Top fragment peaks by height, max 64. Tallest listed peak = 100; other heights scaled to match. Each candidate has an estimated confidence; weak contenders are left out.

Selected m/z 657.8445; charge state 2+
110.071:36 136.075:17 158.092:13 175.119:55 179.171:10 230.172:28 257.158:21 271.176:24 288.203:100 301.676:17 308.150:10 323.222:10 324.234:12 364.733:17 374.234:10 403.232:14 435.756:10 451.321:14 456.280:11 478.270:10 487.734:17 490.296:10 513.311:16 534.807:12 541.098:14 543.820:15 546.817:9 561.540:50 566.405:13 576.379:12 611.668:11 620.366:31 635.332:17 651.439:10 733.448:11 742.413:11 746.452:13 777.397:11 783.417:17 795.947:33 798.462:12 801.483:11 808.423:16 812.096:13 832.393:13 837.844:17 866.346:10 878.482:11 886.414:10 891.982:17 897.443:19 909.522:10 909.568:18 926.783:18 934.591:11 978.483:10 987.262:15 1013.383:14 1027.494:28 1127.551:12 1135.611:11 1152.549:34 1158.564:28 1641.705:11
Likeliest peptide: [TMTpro]-SDLYEDLR
How sure: very strong, 99%
Modifications: a TMTpro tag on the N-terminus; Elemental formula: C51[13C]7H92N12[15N]2O20; Calculated monoisotopic mass: 1313.6788 Da; Mass error: -3.3 ppm; Intensity explained: 28%; Backbone bonds with an ion: 6 of 7; Protein match: Plectin (PLEC, Q15149); Residues: 201-208; Order not shown by the fragments: S1-D2
Peak identities: {"136.075": "imm. Y", "158.092": "y1-NH3", "175.119": "y1", "271.176": "y2-NH3", "288.203": "y2", "403.232": "y3", "620.366": "b3", "783.417": "b4", "808.423": "y6", "1027.494": "b6"}

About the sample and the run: Source species: Homo sapiens. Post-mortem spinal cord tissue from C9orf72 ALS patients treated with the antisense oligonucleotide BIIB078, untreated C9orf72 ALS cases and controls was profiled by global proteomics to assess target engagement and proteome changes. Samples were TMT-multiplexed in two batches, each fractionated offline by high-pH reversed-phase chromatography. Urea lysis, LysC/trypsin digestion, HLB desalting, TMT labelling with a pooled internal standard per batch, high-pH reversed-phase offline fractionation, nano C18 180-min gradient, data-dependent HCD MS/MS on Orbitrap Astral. Experimental condition: run type: fraction series; material: spinal cord tissue; extract: high-pH reversed-phase peptide fraction; fraction: 43. The peptides result from digestion with trypsin. For these measurements the instrument was Orbitrap Astral and fragmentation was done by HCD.